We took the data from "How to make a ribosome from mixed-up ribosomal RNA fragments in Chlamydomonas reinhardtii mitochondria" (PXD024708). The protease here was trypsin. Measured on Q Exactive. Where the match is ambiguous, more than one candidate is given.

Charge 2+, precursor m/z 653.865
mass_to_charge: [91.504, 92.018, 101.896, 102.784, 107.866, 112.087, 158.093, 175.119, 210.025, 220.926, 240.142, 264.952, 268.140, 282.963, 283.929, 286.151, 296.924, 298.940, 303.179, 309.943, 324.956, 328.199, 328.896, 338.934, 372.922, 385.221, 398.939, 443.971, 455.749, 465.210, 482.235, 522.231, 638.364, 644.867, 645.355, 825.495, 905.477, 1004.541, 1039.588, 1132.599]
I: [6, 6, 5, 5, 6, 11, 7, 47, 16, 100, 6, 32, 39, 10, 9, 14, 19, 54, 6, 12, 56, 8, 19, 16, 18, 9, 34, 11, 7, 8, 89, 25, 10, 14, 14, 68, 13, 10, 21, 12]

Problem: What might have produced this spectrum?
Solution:
1. [-17.0265]-QRVDGLPGVVQR, probability 99%

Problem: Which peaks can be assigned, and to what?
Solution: 175.119 y1; 303.179 y2; 328.199 y6 2+; 825.495 y8; 1039.588 y10; 268.140 b2; 482.235 b4; 905.477 b9; 1004.541 b10; 1132.599 b11; 158.093 y1-NH3; 286.151 y2-NH3; 385.221 y3-NH3; 638.364 y6-NH3; 465.210 b4-NH3; 522.231 b5-NH3; 240.142 a2; 644.867 parent-H2O 2+; 645.355 parent-NH3 2+; 112.087 imm R-NH3

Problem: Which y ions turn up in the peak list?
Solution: y1, y2, y6, y8 and y10.

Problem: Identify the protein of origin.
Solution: Uncharacterized protein (CHLRE_07g348850v5, A0A2K3DL58), residues 143 to 154.

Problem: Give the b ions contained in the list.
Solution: b2, b4, b9, b10 and b11.

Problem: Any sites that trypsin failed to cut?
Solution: Uncut after R2; total 1.